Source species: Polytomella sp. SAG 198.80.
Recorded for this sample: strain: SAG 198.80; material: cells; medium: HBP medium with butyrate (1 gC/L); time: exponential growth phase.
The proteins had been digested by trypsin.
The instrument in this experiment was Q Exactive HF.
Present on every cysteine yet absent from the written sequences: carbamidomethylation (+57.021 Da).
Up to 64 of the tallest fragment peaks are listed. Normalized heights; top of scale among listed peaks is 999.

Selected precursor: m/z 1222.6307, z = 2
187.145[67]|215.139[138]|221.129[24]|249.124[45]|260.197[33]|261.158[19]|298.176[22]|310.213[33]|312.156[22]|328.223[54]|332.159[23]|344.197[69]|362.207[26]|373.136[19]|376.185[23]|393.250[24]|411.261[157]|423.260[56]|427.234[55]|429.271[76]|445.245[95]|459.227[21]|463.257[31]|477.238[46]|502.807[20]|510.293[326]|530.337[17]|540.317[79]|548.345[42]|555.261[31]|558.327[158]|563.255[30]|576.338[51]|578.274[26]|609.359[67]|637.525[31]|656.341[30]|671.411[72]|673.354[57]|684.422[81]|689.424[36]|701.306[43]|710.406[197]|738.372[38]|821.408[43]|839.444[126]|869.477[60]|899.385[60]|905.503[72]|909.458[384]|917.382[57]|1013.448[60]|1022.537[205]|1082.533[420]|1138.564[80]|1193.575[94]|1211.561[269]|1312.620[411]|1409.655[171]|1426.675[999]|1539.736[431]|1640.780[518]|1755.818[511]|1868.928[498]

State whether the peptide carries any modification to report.
No, none.

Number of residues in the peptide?
Residues: 21.

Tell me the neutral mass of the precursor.
2443.247 Da; that is (m/z − 1.00728) times 2.

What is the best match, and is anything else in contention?
TLLTFLDTLNTENEETVSYLK, 99%

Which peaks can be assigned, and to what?
y12 = 1426.675 | y14 = 1640.780 | y15 = 1755.818 | y16 = 1868.928 | y13 = 1539.736 | y9 = 1082.533 | y11 = 1312.620 | y4 = 510.293 | y10 = 1211.561 | y6 = 710.406 | y12-NH3 = 1409.655 | b5-H2O = 558.327 | b4-H2O = 411.261 | b2 = 215.139 | y7 = 839.444 | y10-H2O = 1193.575 | b4 = 429.271 | b6-H2O = 671.411 | b8 = 905.503 | internal-LTF-H2O = 344.197 | a2 = 187.145 | y5 = 609.359 | y3 = 423.260 | b3 = 328.223 | b5 = 576.338 | internal-TF = 249.124 | a5 = 548.345 | b6 = 689.424 | b3-H2O = 310.213 | y2 = 260.197 | internal-VSYL = 463.257 | internal-LTF = 362.207 | internal-TF-CO = 221.129 | internal-FLD = 376.185 | internal-FL = 261.158 | internal-ENE = 373.136

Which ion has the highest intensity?
m/z 1426.675 = y12; the last 12 residues (NTENEETVSYLK), charge 1+.